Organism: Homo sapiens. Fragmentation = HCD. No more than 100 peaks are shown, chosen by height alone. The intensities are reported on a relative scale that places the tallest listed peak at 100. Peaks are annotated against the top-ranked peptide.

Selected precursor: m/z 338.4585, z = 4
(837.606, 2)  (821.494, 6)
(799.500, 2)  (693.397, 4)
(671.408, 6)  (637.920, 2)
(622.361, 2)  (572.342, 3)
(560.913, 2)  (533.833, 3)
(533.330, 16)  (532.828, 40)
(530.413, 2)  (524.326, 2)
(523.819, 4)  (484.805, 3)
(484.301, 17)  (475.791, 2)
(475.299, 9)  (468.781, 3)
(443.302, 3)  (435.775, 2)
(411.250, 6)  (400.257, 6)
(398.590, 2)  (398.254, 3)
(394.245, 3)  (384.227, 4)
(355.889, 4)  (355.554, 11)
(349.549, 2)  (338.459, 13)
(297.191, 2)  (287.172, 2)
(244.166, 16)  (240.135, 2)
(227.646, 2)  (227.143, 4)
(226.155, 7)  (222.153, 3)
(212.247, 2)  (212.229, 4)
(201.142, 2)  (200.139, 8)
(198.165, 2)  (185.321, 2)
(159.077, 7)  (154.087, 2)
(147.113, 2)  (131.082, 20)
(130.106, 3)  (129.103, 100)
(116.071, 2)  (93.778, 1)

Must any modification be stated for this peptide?
No, none to report.

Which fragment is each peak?
147.113	y1 +K
244.166	y2 +P
443.302	y4 +AK
222.153	y4++
572.342	y5 +E
671.408	y6 +V
799.500	y7 +K
400.257	y7++
435.775	y8++ +A
484.301	y9++ +P
532.828	y10++ +P
355.554	y10+++
398.254	y11+++ +K
159.077	b2 +SA
287.172	b3 +K
384.227	b4 +P
129.103	y1-H2O
226.155	y2-H2O
475.299	y9-H2O++
475.791	y9-NH3++
523.819	y10-H2O++
131.082	a2
338.459	prec++++
200.139	internal AK
297.191	internal AKP
394.245	internal AKPP
622.361	internal PPAKVE
130.106	y1-H2O 13C
201.142	internal AK 13C
355.889	y10+++ 13C
398.590	y11+++ 13C
484.805	y9++ 13C
533.330	y10++ 13C
533.833	y10++ 13C2

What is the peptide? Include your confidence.
SAKPPAKVEAKPK (almost certain)